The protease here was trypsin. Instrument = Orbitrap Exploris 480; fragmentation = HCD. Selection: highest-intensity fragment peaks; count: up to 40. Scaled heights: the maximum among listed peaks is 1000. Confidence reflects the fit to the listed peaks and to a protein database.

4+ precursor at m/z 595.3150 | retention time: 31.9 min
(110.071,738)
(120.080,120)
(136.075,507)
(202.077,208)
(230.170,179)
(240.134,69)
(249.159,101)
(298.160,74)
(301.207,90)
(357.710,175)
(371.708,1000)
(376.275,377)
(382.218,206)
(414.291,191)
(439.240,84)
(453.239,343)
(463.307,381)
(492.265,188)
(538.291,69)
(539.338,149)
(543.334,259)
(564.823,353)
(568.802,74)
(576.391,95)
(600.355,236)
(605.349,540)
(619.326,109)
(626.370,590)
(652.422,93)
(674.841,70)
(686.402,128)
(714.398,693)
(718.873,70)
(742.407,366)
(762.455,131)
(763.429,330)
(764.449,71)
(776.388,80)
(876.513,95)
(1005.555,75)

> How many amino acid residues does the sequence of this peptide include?
17 residues in total.

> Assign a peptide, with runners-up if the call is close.
[TMT6plex]-ALEGNIDAQTMEIHYSK[TMT6plex] [0.99]

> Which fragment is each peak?
immonium H = 110.07, immonium Y = 136.08, whole tag = 230.17, b1 = 301.21, y1 = 376.28, y4 2+ = 382.22, b2 = 414.29, y2 = 463.31, b3 = 543.33, y7 2+ = 568.80, b4 = 600.36, y8 2+ = 619.33, y3 = 626.37, y9-NH3 2+ = 674.84, a5 = 686.40, b5 = 714.40, y10 2+ = 718.87, y4 = 763.43, y11 2+ = 776.39, y5 = 876.51, y6 = 1005.56

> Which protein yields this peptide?
Superoxide dismutase (EU348_12600, A0A411DNS1, Chryseobacterium indologenes), residues 33 to 49 (not unique: other genes encoding it, 4).